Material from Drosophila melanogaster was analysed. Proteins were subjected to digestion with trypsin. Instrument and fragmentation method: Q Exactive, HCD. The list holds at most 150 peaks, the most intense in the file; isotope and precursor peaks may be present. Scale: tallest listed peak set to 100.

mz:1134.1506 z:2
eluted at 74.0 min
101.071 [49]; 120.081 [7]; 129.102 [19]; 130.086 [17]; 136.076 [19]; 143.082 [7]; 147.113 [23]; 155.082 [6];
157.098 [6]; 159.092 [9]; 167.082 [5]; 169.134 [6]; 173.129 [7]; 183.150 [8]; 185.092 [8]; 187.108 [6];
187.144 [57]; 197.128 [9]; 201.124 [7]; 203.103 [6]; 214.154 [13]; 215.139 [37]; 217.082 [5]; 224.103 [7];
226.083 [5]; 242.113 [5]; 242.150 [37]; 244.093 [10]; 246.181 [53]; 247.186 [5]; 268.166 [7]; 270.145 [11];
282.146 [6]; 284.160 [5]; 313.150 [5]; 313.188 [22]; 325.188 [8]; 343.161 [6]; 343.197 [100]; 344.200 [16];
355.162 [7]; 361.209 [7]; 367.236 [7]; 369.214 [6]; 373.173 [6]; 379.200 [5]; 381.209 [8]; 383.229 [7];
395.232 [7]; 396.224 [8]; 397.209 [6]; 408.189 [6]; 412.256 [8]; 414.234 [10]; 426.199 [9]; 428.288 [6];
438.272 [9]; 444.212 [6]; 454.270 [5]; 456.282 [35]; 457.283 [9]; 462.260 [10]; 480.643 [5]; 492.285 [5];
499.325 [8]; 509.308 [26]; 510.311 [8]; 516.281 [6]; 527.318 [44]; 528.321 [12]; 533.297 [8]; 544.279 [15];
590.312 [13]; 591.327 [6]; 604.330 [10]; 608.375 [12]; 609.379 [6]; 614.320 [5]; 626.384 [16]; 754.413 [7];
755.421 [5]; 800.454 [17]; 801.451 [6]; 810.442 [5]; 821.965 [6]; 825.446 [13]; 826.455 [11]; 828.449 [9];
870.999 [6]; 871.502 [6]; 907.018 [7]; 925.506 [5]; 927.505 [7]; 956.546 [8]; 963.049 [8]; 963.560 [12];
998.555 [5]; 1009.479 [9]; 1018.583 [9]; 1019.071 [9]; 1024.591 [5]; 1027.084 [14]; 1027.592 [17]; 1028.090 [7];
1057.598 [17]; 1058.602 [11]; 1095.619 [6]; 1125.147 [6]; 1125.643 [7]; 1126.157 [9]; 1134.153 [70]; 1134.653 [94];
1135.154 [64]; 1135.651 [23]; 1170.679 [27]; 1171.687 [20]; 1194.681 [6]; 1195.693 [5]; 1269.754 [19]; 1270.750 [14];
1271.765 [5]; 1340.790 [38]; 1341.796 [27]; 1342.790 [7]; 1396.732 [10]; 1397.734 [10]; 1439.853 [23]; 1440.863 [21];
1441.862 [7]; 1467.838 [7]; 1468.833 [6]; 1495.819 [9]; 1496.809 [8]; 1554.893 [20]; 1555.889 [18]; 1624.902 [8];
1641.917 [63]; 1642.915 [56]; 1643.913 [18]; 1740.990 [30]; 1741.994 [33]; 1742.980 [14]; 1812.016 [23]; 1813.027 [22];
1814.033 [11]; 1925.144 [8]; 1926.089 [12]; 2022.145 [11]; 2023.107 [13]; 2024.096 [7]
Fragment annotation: y1 +K (147.113); y2 +V (246.181); y3 +D (361.209); y4 +T (462.260); y5 +A (533.297); y6 +A (604.330); y8 +PV (800.454); y9 +R (956.546); y10 +T (1057.598); y11 +L (1170.679); y12 +V (1269.754); y13 +A (1340.790); y14 +V (1439.853); y15 +D (1554.893); y16 +S (1641.917); y17 +V (1740.990); y17(2+) (870.999); y18 +A (1812.016); y19 +L (1925.144); y19(2+) (963.049); y20(2+) +Q (1027.084); b2 +TI (215.139); b3 +Q (343.197); b4 +L (456.282); b5 +A (527.318); b6 +V (626.384); b8 +SD (828.449); b9 +V (927.505); b10 +A (998.555); b14 (1467.838); b20 (2022.145); y1-18 (129.102); y1-17 (130.086); y16-17 (1624.902); y20-17(2+) (1018.583); b2-18 (197.128); b3-18 (325.188); b4-18 (438.272); b5-18 (509.308); b6-18 (608.375); b8-18 (810.442); a2 (187.144); a4 (428.288); a5 (499.325); prec-18(2+) (1125.147); prec(2+) (1134.153); internal AA (143.082); internal VS (187.108); internal IQ-28 (214.154); internal TD (217.082); internal IQ (242.150); internal PVA (268.166); internal QLA (313.188); internal AVSD (373.173); internal QLAV (412.256); imm. Q (101.071); y2 isotope (247.186); b3 isotope (344.200); b4 isotope (457.283); b5-18 isotope (510.311); b5 isotope (528.321); b6-18 isotope (609.379); y8 isotope (801.451); y17(2+) isotope (871.502); y20(2+) isotope (1027.592); y20(2+) 2nd isotope (1028.090); y10 isotope (1058.602); prec-18(2+) isotope (1125.643); prec(2+) isotope (1134.653); prec(2+) 2nd isotope (1135.154); prec(2+) 3rd isotope (1135.651); y11 isotope (1171.687); y12 isotope (1270.750); y12 2nd isotope (1271.765); y13 isotope (1341.796); y13 2nd isotope (1342.790); y14 isotope (1440.863); y14 2nd isotope (1441.862); b14 isotope (1468.833); y15 isotope (1555.889); y16 isotope (1642.915); y16 2nd isotope (1643.913); y17 isotope (1741.994); y18 isotope (1813.027); y18 2nd isotope (1814.033)
Best candidate: TIQLAVSDVAVLTRPVAATDVK
Reliability: confident
Not ruled out: -
Chemical formula: C100H175N27O32 | Monoisotopic mass: 2266.2896 Da | Error: -1.3 ppm | Share of listed intensity explained: 77% | Bond coverage: 19 of 21 | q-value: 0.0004 | Source protein: LD24793p (Ref1, Q9V3E7) | Residues: 180-201 | Measured neutral mass: 2266.287 Da | Termini: one end was not made by the enzyme